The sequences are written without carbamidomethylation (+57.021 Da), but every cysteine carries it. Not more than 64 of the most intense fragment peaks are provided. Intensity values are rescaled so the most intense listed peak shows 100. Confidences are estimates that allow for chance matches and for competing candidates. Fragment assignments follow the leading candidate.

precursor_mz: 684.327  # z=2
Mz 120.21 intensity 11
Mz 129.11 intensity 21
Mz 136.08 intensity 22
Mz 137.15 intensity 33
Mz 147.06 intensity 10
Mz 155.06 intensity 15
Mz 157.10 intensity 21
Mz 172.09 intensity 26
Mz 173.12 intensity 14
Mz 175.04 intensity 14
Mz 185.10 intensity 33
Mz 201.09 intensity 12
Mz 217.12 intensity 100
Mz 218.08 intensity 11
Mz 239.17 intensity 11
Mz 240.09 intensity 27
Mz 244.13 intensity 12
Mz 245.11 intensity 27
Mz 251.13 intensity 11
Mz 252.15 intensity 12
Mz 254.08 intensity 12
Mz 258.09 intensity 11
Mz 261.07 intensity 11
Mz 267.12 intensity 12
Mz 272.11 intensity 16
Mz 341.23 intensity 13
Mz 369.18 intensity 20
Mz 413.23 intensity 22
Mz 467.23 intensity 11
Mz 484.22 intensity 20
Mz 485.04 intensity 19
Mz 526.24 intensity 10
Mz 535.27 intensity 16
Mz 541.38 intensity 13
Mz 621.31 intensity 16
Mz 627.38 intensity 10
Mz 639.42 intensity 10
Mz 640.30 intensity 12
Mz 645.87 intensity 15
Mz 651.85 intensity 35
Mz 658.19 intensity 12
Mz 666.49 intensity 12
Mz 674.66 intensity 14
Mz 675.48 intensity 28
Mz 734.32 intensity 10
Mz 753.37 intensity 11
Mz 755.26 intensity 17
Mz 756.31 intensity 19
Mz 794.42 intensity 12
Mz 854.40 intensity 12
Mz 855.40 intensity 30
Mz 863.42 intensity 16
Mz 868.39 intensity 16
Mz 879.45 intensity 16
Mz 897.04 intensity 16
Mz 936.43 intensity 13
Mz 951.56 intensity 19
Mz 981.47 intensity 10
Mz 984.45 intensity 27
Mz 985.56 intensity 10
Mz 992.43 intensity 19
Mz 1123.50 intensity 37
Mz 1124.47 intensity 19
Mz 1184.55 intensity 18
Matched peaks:
155.06,y1+ +K(+8)
369.18,y3+ +VD
484.22,y4+ +D
621.31,y5+ +H
734.32,y6+ +L
863.42,y7+ +E
992.43,y8+ +E
1123.50,y9+ +M
245.11,b2+ +MI
137.15,y1-H2O+
252.15,y2-H2O+
467.23,y4-NH3+
981.47,b8-H2O+
217.12,a2+
675.48,p-H2O++
1124.47,y9+ M+1
Interpretation: MIMEELHDVDK(+8)
Confidence: near certain, 99%
Also possible: none
Modified residues: a heavy SILAC label on K11
Elemental formula: C51[13C]6H94N12[15N]2O20S2
Calculated mass: 1366.6352 Da
Intensity explained: 34%
Backbone bonds with an ion: 8 of 10
Taxon: Homo sapiens
Stretches of unproven order: M1-I2, V9-D10

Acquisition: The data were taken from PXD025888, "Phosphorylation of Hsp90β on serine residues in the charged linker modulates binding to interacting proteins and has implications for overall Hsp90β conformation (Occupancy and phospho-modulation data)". Sampled organism(s): Homo sapiens. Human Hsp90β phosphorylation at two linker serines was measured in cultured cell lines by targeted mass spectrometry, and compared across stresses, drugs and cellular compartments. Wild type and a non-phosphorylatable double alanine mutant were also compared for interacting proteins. Instrument used: Orbitrap Fusion. Fragments were measured at unit resolution, so match them within 0.5 m/z.